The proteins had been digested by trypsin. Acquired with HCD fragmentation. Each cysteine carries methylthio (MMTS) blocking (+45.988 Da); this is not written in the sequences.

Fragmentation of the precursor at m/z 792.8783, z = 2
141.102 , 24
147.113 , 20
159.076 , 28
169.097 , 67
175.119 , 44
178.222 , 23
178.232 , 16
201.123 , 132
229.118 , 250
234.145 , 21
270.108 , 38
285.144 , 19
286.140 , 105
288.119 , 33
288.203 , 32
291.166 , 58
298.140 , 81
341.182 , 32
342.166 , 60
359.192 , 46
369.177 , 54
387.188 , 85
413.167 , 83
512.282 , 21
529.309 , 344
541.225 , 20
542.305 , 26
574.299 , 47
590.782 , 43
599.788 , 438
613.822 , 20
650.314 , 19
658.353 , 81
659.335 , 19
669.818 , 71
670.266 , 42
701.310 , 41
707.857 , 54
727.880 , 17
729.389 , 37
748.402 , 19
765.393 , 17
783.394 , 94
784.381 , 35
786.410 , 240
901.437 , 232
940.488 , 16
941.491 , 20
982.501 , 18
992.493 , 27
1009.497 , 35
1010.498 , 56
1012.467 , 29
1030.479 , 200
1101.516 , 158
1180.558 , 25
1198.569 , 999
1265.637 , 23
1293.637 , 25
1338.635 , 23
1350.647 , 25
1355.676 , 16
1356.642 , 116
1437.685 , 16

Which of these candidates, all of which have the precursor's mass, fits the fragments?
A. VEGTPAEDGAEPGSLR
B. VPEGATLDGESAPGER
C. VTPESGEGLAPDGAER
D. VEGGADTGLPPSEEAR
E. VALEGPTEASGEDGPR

A, VEGTPAEDGAEPGSLR. Counting the matched b and y ions gives 16 for A, 3 for B, 2 for C, 5 for D and 1 for E.

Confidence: 99%
Fragment assignments: y1 (175.119); y2 (288.203); y5 (529.309); y6 (658.353); y7 (729.389); y8 (786.410); y9 (901.437); y10 (1030.479); y11 (1101.516); y12 (1198.569); y12++ (599.788); y13++ (650.314); y14 (1356.642); b2 (229.118); b3 (286.140); b4 (387.188); y5-NH3 (512.282); y10-H2O (1012.467); y12-H2O (1180.558); y12-H2O++ (590.782); y14-H2O (1338.635); y14-H2O++ (669.818); b4-H2O (369.177); a2 (201.123); a4 (359.192); int PA-CO (141.102); int GT (159.076); int PA (169.097); int EGT-H2O (270.108); int EGT (288.119); int PAE (298.140); int PAED (413.167); int PAEDGA (541.225)